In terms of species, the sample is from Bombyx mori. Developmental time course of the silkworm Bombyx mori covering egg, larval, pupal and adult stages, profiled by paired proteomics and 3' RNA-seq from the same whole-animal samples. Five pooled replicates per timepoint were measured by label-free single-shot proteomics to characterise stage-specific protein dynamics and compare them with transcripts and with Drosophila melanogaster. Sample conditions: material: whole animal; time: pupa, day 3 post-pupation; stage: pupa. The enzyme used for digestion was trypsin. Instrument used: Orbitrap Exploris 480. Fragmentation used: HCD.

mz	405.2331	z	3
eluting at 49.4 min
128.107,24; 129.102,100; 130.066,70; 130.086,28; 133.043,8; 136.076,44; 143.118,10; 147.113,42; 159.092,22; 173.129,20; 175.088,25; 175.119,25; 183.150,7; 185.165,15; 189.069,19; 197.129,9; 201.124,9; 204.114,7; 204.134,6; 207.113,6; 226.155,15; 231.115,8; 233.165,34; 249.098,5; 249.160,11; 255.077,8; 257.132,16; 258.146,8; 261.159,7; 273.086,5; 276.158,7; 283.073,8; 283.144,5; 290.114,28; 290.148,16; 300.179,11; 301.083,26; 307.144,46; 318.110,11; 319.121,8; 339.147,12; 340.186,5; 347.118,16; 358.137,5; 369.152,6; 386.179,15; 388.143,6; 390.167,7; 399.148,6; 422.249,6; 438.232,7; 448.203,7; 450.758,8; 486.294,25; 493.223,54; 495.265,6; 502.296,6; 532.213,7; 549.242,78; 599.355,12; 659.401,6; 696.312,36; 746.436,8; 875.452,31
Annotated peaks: {"y1": 147.11, "y2": 276.16, "y4": 486.29, "y7": 875.45, "y7^2": 438.23, "b5": 599.36, "b5^2": 300.18, "y1-H2O": 129.10, "y1-NH3": 130.09, "y2-H2O": 258.15, "y2-NH3^2": 130.07, "a2": 183.15, "EPI internal": 340.19, "PYE internal": 390.17, "Y immonium": 136.08}
Suggested sequence: LPKPYEPIEK
Estimated confidence: 0.99
Elemental formula: C58H92N12O16; Precursor error: +1.7 ppm; Share of listed intensity explained: 35%; Bonds covered: 5 of 9; Observed mass: 1212.677 Da